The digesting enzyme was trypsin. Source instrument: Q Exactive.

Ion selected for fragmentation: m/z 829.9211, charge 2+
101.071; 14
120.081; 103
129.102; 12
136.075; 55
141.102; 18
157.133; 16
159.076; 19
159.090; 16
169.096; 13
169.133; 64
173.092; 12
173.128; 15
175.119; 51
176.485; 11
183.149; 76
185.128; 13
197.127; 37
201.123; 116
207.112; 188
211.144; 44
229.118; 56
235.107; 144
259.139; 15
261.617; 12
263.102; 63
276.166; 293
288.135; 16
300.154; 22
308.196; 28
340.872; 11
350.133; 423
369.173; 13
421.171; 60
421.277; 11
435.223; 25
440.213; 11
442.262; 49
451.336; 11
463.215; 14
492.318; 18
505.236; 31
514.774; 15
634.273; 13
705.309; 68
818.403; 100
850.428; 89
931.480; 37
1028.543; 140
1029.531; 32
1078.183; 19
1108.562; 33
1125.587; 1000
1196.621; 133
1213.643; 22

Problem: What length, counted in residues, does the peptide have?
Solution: Residues: 15.

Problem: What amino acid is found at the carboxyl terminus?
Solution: Arginine, R.

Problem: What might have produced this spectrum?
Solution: SFDIAPPILAENDTR, probability 0.99

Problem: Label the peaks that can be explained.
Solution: 175.12 = y1; 276.17 = y2; 505.24 = y4; 634.27 = y5; 705.31 = y6; 818.40 = y7; 931.48 = y8; 1028.54 = y9; 514.77 = y9 2+; 1125.59 = y10; 1196.62 = y11; 235.11 = b2; 350.13 = b3; 463.22 = b4; 259.14 = y2-NH3; 1108.56 = y10-NH3; 207.11 = a2; 435.22 = a4; 141.10 = int. AP-CO; 157.13 = int. IA-CO; 169.10 = int. AP; 183.15 = int. PI-CO; 185.13 = int. IA; 201.12 = int. DI-CO; 211.14 = int. PI; 229.12 = int. DI; 263.10 = int. FD; 300.15 = int. DIA; 308.20 = int. PPI; 421.28 = int. PPIL; 492.32 = int. PPILA; 120.08 = immonium F

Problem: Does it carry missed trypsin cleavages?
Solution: Zero missed sites.

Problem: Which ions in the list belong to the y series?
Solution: y1, y2, y4, y5, y6, y7, y8, y9, y10 and y11.